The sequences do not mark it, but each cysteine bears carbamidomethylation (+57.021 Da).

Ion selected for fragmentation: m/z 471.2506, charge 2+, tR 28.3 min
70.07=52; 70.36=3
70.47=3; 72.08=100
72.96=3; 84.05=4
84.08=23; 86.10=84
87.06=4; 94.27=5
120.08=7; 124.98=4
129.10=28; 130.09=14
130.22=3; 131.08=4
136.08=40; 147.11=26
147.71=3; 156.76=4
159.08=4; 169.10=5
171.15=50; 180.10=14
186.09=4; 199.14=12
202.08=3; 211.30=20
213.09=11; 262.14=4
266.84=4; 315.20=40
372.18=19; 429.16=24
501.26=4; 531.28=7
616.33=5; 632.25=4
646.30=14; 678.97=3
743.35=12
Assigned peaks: {"147.11": "y1 +K", "315.20": "y3 +PA", "531.28": "y5 +TD", "646.30": "y6 +D", "743.35": "y7 +P", "372.18": "y7(2+)", "199.14": "b2 +VV", "129.10": "y1-H2O", "130.09": "y1-NH3", "171.15": "a2", "169.10": "int. PA", "213.09": "int. PD", "429.16": "int. PDTD", "70.07": "Imm-P", "72.08": "Imm-V", "84.08": "Imm-K-NH3"}
Best candidate: VVPDTDPAK
P(correct): 99%
Chemical formula: C41H68N10O15
Theoretical neutral mass: 940.4866 Da
Precursor error: +0.1 ppm
Explained intensity: 65%
Cleavages seen: 5 of 8
Neutral mass: 940.487 Da
Order taken from the database: T5-D6, P7-A8

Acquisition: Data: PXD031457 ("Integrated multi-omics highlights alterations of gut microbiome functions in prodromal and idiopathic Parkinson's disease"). Experimental condition: organism: human gut metagenome; material: feces. Digested with trypsin. Acquisition instrument: Q Exactive HF.